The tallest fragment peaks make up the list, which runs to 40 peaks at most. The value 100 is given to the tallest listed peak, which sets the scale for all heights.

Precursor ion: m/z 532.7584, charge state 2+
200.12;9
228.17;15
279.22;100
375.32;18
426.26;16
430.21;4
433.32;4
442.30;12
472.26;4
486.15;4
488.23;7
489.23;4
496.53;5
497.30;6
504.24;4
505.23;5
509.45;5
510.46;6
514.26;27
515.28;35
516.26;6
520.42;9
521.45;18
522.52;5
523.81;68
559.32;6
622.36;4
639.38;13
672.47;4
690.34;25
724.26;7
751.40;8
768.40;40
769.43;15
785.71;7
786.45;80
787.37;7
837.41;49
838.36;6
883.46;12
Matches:
1. NLFYTFPY, near certain, 99%
Modifications: none; Backbone bonds with an ion: 5 of 7; Residues the ladder does not order: N1-L2, Y4-T5
What each peak is: y(2)+ 279.22; y(3)+ 426.26; y(5)+ 690.34; y(6)+ 837.41; b(2)+ 228.17; b(3)+ 375.32; b(5)+ 639.38; b(6)+ 786.45; b(7)+ 883.46; y(5)-H2O+ 672.47; b(4)-H2O+ 520.42; b(5)-NH3+ 622.36; b(6)-H2O+ 768.40; a(2)+ 200.12; prec-H2O++ 523.81; b(6)+ isotope 787.37; y(6)+ isotope 838.36

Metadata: The sample material stems from Magallana gigas. Sample details: material: gill mitochondria; extract: phosphoprotein-enriched mitochondrial proteins. The sample was digested using trypsin. MS2 resolution: low (0.5 m/z tolerance).